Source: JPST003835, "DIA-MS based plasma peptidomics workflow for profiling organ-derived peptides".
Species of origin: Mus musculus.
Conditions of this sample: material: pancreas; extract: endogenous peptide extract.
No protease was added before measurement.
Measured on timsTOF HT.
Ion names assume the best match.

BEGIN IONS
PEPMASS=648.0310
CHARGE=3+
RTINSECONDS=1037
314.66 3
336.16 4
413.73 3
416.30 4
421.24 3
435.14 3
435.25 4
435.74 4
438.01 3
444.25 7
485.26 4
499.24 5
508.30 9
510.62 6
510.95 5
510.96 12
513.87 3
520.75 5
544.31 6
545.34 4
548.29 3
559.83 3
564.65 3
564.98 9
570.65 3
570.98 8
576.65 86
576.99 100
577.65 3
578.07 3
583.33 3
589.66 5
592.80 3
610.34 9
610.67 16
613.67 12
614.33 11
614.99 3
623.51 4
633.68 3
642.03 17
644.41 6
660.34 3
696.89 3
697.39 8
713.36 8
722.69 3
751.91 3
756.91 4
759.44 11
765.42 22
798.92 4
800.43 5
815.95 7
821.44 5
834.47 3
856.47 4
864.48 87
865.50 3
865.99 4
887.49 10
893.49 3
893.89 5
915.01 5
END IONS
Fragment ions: 413.73 [b7 2+], 416.30 [y3], 435.25 [y7-H2O 2+], 435.74 [y7-NH3 2+], 444.25 [y7 2+], 508.30 [y8 2+], 545.34 [y4], 576.65 [y14 3+], 576.99 [y14 3+ 13C], 583.33 [b10-H2O 2+], 610.34 [y15 3+], 610.67 [y15 3+ 13C], 642.03 [prec-H2O 3+], 644.41 [y5], 696.89 [y11 2+], 713.36 [b6], 756.91 [y12-NH3 2+], 759.44 [y6], 765.42 [y12 2+], 815.95 [y13 2+], 864.48 [y14 2+], 887.49 [y7], 915.01 [y15 2+]
Best hit: LTPTHYLTKQDVERLK [99%]
Calculated mass: 1941.0684 Da | Precursor error: +1.4 ppm | Bonds covered: 13 of 15 | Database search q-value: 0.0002 | Taxon: Mus musculus | Measured neutral mass: 1941.071 Da